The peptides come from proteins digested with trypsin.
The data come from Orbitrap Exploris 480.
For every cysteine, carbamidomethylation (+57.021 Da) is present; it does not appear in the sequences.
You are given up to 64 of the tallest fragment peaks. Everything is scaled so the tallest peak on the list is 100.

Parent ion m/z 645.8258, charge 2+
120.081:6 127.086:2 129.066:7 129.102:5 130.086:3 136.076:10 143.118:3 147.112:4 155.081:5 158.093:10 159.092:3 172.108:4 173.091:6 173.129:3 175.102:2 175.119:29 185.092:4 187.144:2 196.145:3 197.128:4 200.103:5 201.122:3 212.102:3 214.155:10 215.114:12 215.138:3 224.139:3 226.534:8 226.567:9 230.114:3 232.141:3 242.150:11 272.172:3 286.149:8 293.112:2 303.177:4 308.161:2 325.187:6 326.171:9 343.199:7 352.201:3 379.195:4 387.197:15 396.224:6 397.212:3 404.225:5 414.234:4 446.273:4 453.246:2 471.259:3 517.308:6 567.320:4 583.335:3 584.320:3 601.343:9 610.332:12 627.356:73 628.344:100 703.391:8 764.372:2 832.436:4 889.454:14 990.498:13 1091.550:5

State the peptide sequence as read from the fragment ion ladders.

Since the precursor at m/z 645.8258 has charge 2+, its neutral mass is 1289.637 Da.

From a start of water plus a proton (19.018), the y ions read from the C-terminal end:
y1 175.119: +156.101 = R
y? 446.273: +271.154 = unidentified residues
y? 517.308: +71.035 = A
y? 703.391: +186.083 = W
y? 832.436: +129.045 = E
y? 889.454: +57.018 = G
y? 990.498: +101.044 = T
y? 1091.550: +101.052 = T
Between the last y ion and the whole peptide (MH+): 199.09 = a mass that would fit A + Q

b ions read from the N-terminal end; the starting point is a proton (1.007):
b? 129.066: +128.059 = a mass that would fit Q, or A + G
b? 200.103: +71.037 = A

Together the steps give (128.059 Da)ATTGEWA(271.154 Da)R, with each open stretch written as its mass.

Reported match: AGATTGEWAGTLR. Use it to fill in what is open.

128.059 Da is AG, whose residues add up to 128.059.
271.154 Da is GTL, whose residues add up to 271.153.
Its calculated mass is 1289.636 Da, and the precursor gives 1289.637.

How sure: almost certain, 99%
Annotation:
129.066: b2+
158.093: y1-NH3+
159.092: imm W
172.108: a3+
175.119: y1+
200.103: b3+
212.102: int(GAT-H2O)
230.114: int(GAT)
343.199: int(AGTL)
352.201: y6++
446.273: y4+
517.308: y5+
703.391: y6+
832.436: y7+
889.454: y8+
990.498: y9+
1091.550: y10+